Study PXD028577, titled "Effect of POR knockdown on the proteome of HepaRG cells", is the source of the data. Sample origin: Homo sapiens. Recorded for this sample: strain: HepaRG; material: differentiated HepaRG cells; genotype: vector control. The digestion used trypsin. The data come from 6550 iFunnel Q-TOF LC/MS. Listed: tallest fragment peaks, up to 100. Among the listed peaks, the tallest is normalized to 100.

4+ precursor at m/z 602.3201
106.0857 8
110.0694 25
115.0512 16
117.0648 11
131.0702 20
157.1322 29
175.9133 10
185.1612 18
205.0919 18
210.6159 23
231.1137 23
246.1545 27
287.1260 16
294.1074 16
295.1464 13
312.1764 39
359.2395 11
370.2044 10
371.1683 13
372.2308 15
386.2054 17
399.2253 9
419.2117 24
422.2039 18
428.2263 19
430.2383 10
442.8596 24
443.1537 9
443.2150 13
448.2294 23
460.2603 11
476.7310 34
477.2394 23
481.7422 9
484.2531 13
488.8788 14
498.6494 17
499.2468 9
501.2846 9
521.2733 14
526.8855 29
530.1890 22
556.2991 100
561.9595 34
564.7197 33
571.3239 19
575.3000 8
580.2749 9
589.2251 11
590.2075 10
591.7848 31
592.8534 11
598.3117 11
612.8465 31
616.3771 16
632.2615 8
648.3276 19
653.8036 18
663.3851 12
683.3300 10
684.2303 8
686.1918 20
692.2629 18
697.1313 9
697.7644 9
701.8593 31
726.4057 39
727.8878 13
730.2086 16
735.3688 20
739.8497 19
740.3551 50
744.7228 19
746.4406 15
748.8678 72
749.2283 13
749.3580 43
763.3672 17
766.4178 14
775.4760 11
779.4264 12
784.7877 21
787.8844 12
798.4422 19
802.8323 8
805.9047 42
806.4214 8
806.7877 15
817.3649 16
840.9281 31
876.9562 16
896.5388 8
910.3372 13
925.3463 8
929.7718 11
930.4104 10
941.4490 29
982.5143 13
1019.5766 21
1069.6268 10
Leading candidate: (pyro)-QINHPELHMVLSNLAAVLMHR
Conf.: very high, 99%
Alternative assignments: none
Mods: cyclisation to pyroglutamate on the N-terminus | Calculated monoisotopic mass: 2405.2460 Da | Mass error: +2.2 ppm | Cleavages seen: 10 of 20 | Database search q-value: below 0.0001 | From protein: Tetratricopeptide repeat protein 19, mitochondrial (TTC19, Q6DKK2) | Location: 311-331 | Species: Homo sapiens
Annotated peaks:
immonium H: 110.07
y2-NH3: 295.15
y2: 312.18
int. NLAA: 370.20
y7^2: 399.23
y3: 443.22
b8^2: 476.73
int. HPEL: 477.24
y4: 556.30
b10^2: 591.78
y11^2: 612.85
b11^2: 648.33
b12-NH3^2: 683.33
y6: 726.41
y13^2: 727.89
b13-H2O^2: 739.85
b13-NH3^2: 740.36
b20^3: 744.72
b13^2: 748.87
b15^2: 840.93
b18^2: 982.51